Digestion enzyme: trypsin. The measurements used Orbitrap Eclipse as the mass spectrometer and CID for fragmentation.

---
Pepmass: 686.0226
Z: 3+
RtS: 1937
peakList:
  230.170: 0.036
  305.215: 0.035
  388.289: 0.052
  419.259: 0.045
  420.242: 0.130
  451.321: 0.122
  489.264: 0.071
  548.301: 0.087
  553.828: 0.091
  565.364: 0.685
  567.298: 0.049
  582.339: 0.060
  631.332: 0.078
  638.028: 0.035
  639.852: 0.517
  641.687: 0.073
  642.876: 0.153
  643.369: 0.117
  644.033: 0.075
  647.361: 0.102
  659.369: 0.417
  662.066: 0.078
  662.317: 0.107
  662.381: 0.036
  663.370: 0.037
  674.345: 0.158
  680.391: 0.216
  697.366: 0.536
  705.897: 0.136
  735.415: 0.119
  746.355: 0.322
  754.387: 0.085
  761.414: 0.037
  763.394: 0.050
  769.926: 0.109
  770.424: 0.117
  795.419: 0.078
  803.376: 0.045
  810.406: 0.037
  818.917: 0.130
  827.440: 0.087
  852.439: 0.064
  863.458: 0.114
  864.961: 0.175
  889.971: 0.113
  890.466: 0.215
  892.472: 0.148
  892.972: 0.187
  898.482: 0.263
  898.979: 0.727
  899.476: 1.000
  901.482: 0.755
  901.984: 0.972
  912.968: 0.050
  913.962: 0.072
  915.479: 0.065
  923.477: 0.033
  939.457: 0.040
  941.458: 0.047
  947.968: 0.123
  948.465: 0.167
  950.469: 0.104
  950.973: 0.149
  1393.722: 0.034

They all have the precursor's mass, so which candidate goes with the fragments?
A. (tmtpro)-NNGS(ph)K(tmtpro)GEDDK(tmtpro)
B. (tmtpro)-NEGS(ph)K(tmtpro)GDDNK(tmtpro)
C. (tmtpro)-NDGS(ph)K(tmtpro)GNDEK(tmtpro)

Answer B: (tmtpro)-NEGS(ph)K(tmtpro)GDDNK(tmtpro).

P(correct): 0.99
Matched peaks: y1 at 451.32, y2 at 565.36, y3 at 680.39, y4 at 795.42, y5 at 852.44, y6^2 at 642.88, b1 at 419.26, b2 at 548.30, b6^2 at 631.33, b8^2 at 746.36, b9^2 at 803.38, y3-18 at 662.38, y3-17 at 663.37, y8-98^2 at 705.90, y9-98^2 at 770.42, y9-18^2 at 810.41, b4-98 at 674.35, b5-98^2 at 553.83, b6-98^2 at 582.34, b7-98^2 at 639.85, b8-98 at 1393.72, b8-98^2 at 697.37, b9-98^2 at 754.39, cleaved tag at 305.22